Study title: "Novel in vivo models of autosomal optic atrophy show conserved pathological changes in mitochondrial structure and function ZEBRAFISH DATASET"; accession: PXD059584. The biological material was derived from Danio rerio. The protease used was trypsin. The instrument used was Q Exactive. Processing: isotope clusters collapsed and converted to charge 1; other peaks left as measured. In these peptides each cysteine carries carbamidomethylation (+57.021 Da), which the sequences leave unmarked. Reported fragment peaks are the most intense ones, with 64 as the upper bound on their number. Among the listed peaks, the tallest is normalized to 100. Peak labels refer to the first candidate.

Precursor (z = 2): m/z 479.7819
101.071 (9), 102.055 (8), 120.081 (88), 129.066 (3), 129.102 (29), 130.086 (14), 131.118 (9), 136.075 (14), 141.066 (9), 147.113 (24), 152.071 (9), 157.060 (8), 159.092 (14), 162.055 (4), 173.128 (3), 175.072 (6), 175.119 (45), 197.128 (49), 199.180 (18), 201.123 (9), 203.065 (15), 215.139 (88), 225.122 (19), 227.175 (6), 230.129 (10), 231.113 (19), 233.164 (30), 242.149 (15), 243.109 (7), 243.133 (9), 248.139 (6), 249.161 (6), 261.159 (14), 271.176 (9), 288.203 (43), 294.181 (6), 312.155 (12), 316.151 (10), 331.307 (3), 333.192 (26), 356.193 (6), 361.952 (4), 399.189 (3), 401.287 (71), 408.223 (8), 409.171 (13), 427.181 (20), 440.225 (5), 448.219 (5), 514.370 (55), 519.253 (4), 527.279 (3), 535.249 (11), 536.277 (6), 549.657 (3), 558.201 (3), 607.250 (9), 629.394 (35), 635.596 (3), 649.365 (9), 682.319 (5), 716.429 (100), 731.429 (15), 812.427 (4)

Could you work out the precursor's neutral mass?
957.549 Da, the result of (m/z minus 1.00728) times 2.

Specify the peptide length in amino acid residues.
The peptide is 8 residues long.

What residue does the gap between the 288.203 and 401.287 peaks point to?
Observed difference: 113.084. Matching residue: leucine or isoleucine (L/I). Residue mass: 113.084.

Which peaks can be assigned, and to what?
a1 at 102.055, int(LS-CO) at 173.128, int(SD-CO) at 175.072, y1 at 175.119, int(II-CO) at 199.180, int(LS) at 201.123, int(SD) at 203.065, a2 at 215.139, b2-H2O at 225.122, int(II) at 227.175, b2 at 243.133, y2-NH3 at 271.176, y2 at 288.203, b3-H2O at 312.155, int(LSD) at 316.151, y3 at 401.287, b4-H2O at 427.181, y4 at 514.370, y5 at 629.394, y6 at 716.429

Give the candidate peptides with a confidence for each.
ELSDIILR
P(correct): 0.99
Other possibilities: none close

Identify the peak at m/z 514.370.
m/z 514.370 is assigned as y4, that is, the last 4 residues (IILR), charge 1+.

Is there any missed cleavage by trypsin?
None.